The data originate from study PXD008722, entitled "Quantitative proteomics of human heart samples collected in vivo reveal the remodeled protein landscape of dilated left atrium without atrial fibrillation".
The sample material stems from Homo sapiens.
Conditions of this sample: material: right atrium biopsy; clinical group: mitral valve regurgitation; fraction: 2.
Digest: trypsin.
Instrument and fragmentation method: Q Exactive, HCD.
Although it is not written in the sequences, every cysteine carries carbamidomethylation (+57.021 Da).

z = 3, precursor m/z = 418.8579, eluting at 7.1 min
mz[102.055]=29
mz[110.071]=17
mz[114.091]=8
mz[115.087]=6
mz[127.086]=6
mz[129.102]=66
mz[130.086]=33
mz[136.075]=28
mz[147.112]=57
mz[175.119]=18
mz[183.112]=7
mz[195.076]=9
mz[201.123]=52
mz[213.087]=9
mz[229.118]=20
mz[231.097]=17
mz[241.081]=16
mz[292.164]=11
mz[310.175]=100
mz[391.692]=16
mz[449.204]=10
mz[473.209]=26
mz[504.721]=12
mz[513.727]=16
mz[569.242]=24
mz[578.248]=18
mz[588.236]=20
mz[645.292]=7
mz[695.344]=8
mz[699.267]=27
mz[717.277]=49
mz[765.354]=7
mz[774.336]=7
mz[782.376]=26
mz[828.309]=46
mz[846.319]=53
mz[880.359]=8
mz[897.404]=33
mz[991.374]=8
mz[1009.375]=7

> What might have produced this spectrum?
VEEDSNRDYK (99%)

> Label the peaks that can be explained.
310.175: y2 | 129.102: y1-H2O | 147.112: y1 | 201.123: a2 | 897.404: y7 | 130.086: y1-NH3 | 102.055: E immonium | 136.075: Y immonium | 473.209: internal DSNR | 782.376: y6 | 569.242: y9-H2O++ | 229.118: b2 | 578.248: y9++ | 513.727: y8++ | 391.692: y6++ | 504.721: y8-H2O++ | 292.164: y2-H2O | 449.204: y7++ | 695.344: y5 | 765.354: y6-NH3

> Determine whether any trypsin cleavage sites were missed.
Yes, 1; the enzyme did not cut after R7.

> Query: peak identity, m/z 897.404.
m/z 897.404 is due to y7, that is, the last 7 residues (DSNRDYK), charge 1+.

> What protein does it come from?
Protein phosphatase 1 regulatory subunit 12B (PPP1R12B, O60237), residues 874 to 883.